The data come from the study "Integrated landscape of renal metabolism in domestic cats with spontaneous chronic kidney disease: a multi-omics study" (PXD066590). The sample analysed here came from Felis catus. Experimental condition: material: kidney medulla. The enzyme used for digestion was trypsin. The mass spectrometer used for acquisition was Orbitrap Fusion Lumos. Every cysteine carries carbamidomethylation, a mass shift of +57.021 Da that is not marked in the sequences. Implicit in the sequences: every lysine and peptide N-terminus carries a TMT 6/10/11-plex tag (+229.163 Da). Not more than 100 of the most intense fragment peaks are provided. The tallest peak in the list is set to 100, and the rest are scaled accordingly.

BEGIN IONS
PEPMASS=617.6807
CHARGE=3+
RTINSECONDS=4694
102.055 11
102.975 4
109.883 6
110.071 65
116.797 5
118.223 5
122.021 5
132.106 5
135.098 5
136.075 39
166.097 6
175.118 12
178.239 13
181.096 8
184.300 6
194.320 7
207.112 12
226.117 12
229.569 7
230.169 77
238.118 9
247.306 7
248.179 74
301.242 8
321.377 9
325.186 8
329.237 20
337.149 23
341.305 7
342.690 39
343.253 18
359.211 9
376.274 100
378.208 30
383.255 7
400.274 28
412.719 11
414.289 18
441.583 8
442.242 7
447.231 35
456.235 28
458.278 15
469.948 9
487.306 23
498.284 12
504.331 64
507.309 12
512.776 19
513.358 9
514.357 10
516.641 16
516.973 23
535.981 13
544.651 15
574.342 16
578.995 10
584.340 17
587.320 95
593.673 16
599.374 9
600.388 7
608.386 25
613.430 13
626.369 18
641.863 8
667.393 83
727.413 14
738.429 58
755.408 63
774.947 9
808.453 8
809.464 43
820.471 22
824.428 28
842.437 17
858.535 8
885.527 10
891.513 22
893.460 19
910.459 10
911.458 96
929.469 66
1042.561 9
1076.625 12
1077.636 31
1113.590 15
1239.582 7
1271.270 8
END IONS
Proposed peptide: VEEPASSLAAYQK
Confidence: 99%
Modified residues: only the fixed ones
Molecular formula: C77[13C]8H137N17[15N]2O26
Error: +0.6 ppm
Share of listed intensity explained: 49%
Bond coverage: 11 of 12
Protein's organism: Felis catus
Neutral mass: 1850.020 Da
Peak assignments: y1 +K 376.27, y2 +Q 504.33, y3 +Y 667.39, y4 +A 738.43, y5 +A 809.46, b1 +V 329.24, b2 +E 458.28, b3 +E 587.32, b5 +PA 755.41, b6 +S 842.44, b7 +S 929.47, b8 +L 1042.56, b9 +A 1113.59, y2-NH3 487.31, b6-H2O 824.43, b7-H2O 911.46, a1 301.24, a5 727.41, immonium E 102.06, immonium Y 136.08, intact tag 230.17